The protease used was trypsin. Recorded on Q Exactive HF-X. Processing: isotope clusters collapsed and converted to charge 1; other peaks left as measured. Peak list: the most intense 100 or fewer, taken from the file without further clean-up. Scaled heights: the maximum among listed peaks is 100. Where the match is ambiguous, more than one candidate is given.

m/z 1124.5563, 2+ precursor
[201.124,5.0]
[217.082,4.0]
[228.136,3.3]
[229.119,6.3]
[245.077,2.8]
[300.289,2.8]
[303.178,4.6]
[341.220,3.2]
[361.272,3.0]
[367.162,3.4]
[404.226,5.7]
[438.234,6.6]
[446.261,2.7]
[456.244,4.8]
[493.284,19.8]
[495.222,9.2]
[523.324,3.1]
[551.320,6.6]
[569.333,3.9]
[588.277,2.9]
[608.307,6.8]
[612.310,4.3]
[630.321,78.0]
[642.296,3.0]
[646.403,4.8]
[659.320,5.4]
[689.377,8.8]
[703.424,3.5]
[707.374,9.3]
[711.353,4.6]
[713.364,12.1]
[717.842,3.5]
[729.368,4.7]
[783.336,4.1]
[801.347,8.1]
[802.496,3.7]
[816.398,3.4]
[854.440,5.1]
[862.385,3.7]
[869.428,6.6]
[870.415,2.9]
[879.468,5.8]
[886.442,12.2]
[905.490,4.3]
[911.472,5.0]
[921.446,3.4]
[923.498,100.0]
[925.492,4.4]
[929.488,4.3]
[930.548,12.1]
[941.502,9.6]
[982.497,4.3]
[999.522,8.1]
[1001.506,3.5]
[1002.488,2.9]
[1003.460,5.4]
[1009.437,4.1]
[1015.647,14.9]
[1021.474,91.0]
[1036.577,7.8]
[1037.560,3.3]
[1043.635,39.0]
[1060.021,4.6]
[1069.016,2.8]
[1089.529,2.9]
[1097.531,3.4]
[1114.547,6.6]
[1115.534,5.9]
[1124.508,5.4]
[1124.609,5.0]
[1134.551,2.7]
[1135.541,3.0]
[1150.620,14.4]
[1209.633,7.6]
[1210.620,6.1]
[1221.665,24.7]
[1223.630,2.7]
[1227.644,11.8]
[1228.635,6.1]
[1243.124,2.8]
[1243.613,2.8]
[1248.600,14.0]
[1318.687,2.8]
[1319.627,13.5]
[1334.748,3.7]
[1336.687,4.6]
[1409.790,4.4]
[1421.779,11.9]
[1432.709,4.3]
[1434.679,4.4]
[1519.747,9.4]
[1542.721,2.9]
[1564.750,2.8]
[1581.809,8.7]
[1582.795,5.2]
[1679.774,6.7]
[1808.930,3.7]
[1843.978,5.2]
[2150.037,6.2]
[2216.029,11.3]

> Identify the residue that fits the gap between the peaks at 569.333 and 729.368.
Peak-to-peak difference 160.035; matches cysteine (C) with carbamidomethylation, residue mass 160.031.

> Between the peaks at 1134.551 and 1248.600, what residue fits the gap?
The gap amounts to 114.049; the matching residue is asparagine (N) at residue mass 114.043.

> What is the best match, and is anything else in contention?
EVIGGLC(cam)SLANIPLT(ph)PETQR
Estimated confidence: 0.99

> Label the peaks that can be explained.
201.124 -> a2 | 228.136 -> int. NI | 229.119 -> b2 | 303.178 -> y2 | 341.220 -> int. IGGL | 404.226 -> y3 | 438.234 -> b5-H2O | 456.244 -> b5 | 551.320 -> b6-H2O | 569.333 -> b6 | 612.310 -> y5-H2O | 630.321 -> y5 | 711.353 -> b7-H2O | 713.364 -> y6-H3PO4 | 729.368 -> b7 | 816.398 -> b8 | 911.472 -> b9-H2O | 923.498 -> y8-H3PO4 | 929.488 -> b9 | 982.497 -> b10-H2O | 1001.506 -> y18-H2O^2 | 1003.460 -> y8-H2O | 1021.474 -> y8 | 1036.577 -> y9-H3PO4 | 1060.021 -> y19^2 | 1097.531 -> b11-NH3 | 1114.547 -> b11 | 1115.534 -> p-H2O^2 | 1134.551 -> y9 | 1150.620 -> y10-H3PO4 | 1209.633 -> b12-H2O | 1210.620 -> b12-NH3 | 1221.665 -> y11-H3PO4 | 1227.644 -> b12 | 1248.600 -> y10 | 1319.627 -> y11 | 1334.748 -> y12-H3PO4 | 1421.779 -> y13-H3PO4 | 1432.709 -> y12 | 1519.747 -> y13 | 1581.809 -> y14-H3PO4 | 1679.774 -> y14 | 1808.930 -> y17-H3PO4

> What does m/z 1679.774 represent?
You are looking at y14 at m/z 1679.774, which corresponds to the last 14 residues (CSLANIPLTPETQR), charge 1+.

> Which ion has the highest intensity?
m/z 923.498 is labelled y8-H3PO4, which refers to the last 8 residues (PLTPETQR), charge 1+ after loss of phosphoric acid.

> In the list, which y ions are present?
y2, y3, y5, y8, y9, y10, y11, y12, y13, y14 and y19.